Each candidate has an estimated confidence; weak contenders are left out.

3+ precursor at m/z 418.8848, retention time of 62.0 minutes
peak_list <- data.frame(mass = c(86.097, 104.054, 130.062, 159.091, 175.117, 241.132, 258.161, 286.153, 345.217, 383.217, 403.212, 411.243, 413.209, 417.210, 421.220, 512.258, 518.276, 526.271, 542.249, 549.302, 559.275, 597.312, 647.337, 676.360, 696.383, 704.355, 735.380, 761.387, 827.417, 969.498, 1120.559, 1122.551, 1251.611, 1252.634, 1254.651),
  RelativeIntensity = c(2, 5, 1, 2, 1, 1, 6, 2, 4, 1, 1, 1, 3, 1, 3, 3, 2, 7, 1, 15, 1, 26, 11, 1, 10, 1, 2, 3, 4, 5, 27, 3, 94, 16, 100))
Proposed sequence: WVAAMVADVHR
Assignment confidence: confident, 99%
PTMs: none | Molecular formula: C56H87N17O14S | Theoretical neutral mass: 1253.6339 Da | Intensity explained: 20% | Cleavages seen: 7 of 10 | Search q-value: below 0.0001 | From protein: Fructose-1,6-bisphosphatase class 1 (fbp, Q3KJG0) | Position in protein: 245-255 | Taxon: Pseudomonas fluorescens | Residues whose order the peaks leave open: W1-V2, V9-H10
Marked peaks:
175.117	y1 +R
411.243	y3 +VH
526.271	y4 +D
597.312	y5 +A
696.383	y6 +V
827.417	y7 +M
969.498	y9 +AA
286.153	b2 +WV
559.275	b5 +AAM
258.161	a2
413.209	prec-NH3^3
104.054	M immonium
159.091	W immonium

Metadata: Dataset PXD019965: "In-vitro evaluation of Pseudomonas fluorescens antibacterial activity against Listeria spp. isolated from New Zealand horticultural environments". The sample comes from Pseudomonas fluorescens. The sample: material: cells; medium: BHI broth; time: 24 h growth; extract: whole-cell lysate, tryptic digest. The protease here was trypsin. These spectra were measured on TripleTOF 6600.